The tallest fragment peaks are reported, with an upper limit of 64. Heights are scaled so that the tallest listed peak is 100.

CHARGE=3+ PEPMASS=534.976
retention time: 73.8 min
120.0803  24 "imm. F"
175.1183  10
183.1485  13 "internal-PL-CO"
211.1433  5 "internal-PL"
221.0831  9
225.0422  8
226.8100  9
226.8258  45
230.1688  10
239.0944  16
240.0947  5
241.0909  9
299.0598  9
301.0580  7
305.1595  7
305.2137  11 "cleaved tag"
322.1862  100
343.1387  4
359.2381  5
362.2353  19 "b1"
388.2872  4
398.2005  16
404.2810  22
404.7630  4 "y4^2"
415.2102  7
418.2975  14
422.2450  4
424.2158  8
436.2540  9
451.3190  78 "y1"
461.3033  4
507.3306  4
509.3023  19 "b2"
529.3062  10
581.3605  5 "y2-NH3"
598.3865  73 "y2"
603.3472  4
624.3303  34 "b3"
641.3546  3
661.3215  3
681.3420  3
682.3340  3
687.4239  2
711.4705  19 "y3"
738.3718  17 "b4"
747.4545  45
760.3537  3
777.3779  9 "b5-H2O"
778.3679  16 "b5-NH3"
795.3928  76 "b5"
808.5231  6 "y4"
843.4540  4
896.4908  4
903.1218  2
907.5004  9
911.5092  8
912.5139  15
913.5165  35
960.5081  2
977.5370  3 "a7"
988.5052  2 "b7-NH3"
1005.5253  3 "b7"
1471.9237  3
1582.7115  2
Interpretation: [+304.2071]-GFDNGPLFK[+304.2071] - very strong
Modified residues: a TMTpro tag on the N-terminus and a TMTpro tag on K9
Theoretical neutral mass: 1601.9063 Da
Matched intensity: 46%
Cleavages seen: 8 of 8
Order not fixed by the main ion series: none

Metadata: The enzyme used for digestion was trypsin. Spectra from Orbitrap Fusion Lumos.